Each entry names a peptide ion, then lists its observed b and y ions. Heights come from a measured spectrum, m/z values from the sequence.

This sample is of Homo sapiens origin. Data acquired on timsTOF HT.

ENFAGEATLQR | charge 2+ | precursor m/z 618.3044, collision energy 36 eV
- 244.093/20 (b2)
- 303.178/23 (y2)
- 391.161/21 (b3)
- 416.262/12 (y3)
- 517.309/17 (y4)
- 588.346/44 (y5)
- 648.262/10 (b6)
- 717.389/14 (y6)
- 774.410/99 (y7)
- 845.448/100 (y8)
- 992.516/12 (y9)
- 1106.559/18 (y10)

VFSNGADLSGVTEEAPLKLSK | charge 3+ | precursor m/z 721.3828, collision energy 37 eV
- 234.145/15 (y2)
- 247.144/22 (b2)
- 334.176/12 (b3)
- 347.229/25 (y3)
- 378.753/17 (y7^2)
- 448.219/8 (b4)
- 475.324/7 (y4)
- 505.241/15 (b5)
- 507.795/20 (y9^2)
- 558.319/23 (y10^2)
- 576.278/15 (b6)
- 588.408/17 (y5)
- 636.364/18 (y12^2)
- 679.880/15 (y13^2)
- 685.461/100 (y6)
- 691.305/13 (b7)
- 736.422/17 (y14^2)
- 756.498/14 (y7)
- 793.935/26 (y15^2)
- 804.389/11 (b8)
- 829.454/18 (y16^2)
- 857.965/33 (y17^2)
- 885.540/32 (y8)
- 891.421/18 (b9)
- 914.986/46 (y18^2)
- 948.442/11 (b10)
- 958.502/25 (y19^2)
- 1014.583/27 (y9)
- 1032.036/16 (y20^2)
- 1047.510/16 (b11)
- 1115.631/34 (y10)
- 1214.699/12 (y11)
- 1271.721/10 (y12)
- 1277.601/7 (b13)
- 1358.753/10 (y13)
- 1471.837/15 (y14)
- 1586.864/16 (y15)

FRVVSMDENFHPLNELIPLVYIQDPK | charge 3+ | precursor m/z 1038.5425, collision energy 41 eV
- 244.166/90 (y2)
- 304.177/67 (b2)
- 359.193/63 (y3)
- 536.805/67 (y9^2)
- 763.398/43 (y6)
- 786.885/64 (b13^2)
- 908.428/79 (b15^2)
- 964.970/75 (b16^2)
- 1021.512/48 (b17^2)
- 1072.604/100 (y9)
- 1225.567/64 (b10)
- 1298.772/42 (y11)
- 1362.626/62 (b11)
- 1435.731/67 (b24^2)

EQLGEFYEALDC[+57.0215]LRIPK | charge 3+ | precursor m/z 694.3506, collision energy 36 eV
- 244.166/40 (y2)
- 258.108/62 (b2)
- 513.351/68 (y4)
- 543.310/47 (y9^2)
- 557.257/43 (b5)
- 607.832/86 (y10^2)
- 626.435/75 (y5)
- 689.363/88 (y11^2)
- 762.898/100 (y12^2)
- 786.465/77 (y6)
- 827.419/70 (y13^2)
- 855.930/94 (y14^2)
- 901.492/64 (y7)
- 912.472/97 (y15^2)
- 996.431/54 (b8)
- 1014.576/42 (y8)
- 1085.614/45 (y9)
- 1214.656/33 (y10)

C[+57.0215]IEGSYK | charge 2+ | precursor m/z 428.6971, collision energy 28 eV
- 310.176/64 (y2)
- 397.208/85 (y3)
- 403.165/100 (b3)
- 454.230/74 (y4)
- 583.272/80 (y5)
- 696.356/81 (y6)

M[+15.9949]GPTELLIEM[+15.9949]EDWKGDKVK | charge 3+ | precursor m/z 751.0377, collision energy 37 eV
- 205.064/41 (b2)
- 246.181/50 (y2)
- 337.713/100 (y6^2)
- 374.276/41 (y3)
- 403.165/47 (b4)
- 546.325/64 (y5)
- 626.306/43 (y10^2)
- 674.420/44 (y6)
- 690.827/43 (y11^2)
- 747.369/56 (y12^2)
- 758.375/47 (b7)
- 803.911/98 (y13^2)
- 860.453/62 (y14^2)
- 860.499/44 (y7)
- 871.459/39 (b8)
- 924.974/38 (y15^2)
- 975.498/39 (y16^2)
- 975.526/50 (y8)
- 1000.502/29 (b9)
- 1024.024/68 (y17^2)
- 1052.535/36 (y18^2)
- 1104.568/32 (y9)
- 1606.815/22 (y13)

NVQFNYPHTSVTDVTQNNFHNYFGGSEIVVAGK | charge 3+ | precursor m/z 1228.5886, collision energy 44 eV
- 342.177/55 (b3)
- 374.240/100 (y4)
- 603.289/60 (b5)
- 739.375/77 (y14^2)
- 766.352/47 (b6)
- 916.510/35 (y10)
- 1104.011/100 (b19^2)
- 1229.562/68 (b21^2)
- 1292.127/44 (y24^2)
- 1459.707/55 (y27^2)

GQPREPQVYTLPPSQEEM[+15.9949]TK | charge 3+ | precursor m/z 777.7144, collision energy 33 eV
- 395.196/23 (y3)
- 397.201/20 (b7^2)
- 439.241/20 (b4)
- 446.735/32 (b8^2)
- 483.216/26 (y8^2)
- 528.267/35 (b9^2)
- 531.742/100 (y9^2)
- 568.284/21 (b5)
- 578.791/39 (b10^2)
- 588.284/21 (y10^2)
- 635.333/35 (b11^2)
- 653.281/18 (y5)
- 665.337/22 (b6)
- 683.859/32 (b12^2)
- 720.340/39 (y12^2)
- 781.340/10 (y6)
- 793.395/19 (b7)
- 868.372/13 (y7)
- 892.464/52 (b8)
- 965.424/23 (y8)
- 1055.527/11 (b9)
- 1062.477/68 (y9)
- 1073.528/32 (y18^2)
- 1156.575/30 (b10)
- 1175.561/19 (y10)
- 1269.659/44 (b11)
- 1276.609/25 (y11)

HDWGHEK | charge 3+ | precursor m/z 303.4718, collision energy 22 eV
- 253.093/83 (b2)
- 381.651/100 (b6^2)
- 413.214/77 (y3)
- 470.236/68 (y4)
- 496.194/59 (b4)
- 633.253/57 (b5)
- 656.315/48 (y5)

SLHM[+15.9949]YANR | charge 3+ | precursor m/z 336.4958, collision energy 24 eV
- 289.162/52 (y2)
- 338.182/47 (b3)
- 360.199/79 (y3)
- 404.182/100 (y6^2)
- 460.724/48 (y7^2)
- 485.218/23 (b4)
- 523.262/40 (y4)
- 670.298/52 (y5)

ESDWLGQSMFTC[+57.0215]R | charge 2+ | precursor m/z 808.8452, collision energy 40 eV
- 332.109/27 (b3)
- 335.150/8 (y2)
- 436.197/31 (y3)
- 518.188/24 (b4)
- 583.266/34 (y4)
- 631.272/23 (b5)
- 688.294/4 (b6)
- 714.306/24 (y5)
- 801.338/30 (y6)
- 816.352/7 (b7)
- 903.384/6 (b8)
- 929.397/16 (y7)
- 986.418/100 (y8)
- 1099.502/33 (y9)
- 1285.582/9 (y10)
- 1400.609/14 (y11)

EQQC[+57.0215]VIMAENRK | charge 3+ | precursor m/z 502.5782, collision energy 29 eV
- 417.257/59 (y3)
- 431.234/100 (y7^2)
- 480.768/41 (y8^2)
- 546.299/50 (y4)
- 617.337/78 (y5)
- 688.842/83 (y11^2)
- 748.377/62 (y6)
- 861.461/32 (y7)
- 960.530/33 (y8)

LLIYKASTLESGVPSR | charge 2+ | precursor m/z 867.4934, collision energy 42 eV
- 227.175/29 (b2)
- 262.151/25 (y2)
- 340.259/18 (b3)
- 359.204/100 (y3)
- 458.272/30 (y4)
- 503.323/22 (b4)
- 515.294/34 (y5)
- 602.326/23 (y6)
- 731.368/38 (y7)
- 844.452/52 (y8)
- 945.500/15 (y9)
- 1032.532/30 (y10)
- 1103.569/64 (y11)
- 1219.693/26 (b11)
- 1231.664/21 (y12)
- 1375.783/21 (b13)
- 1394.727/27 (y13)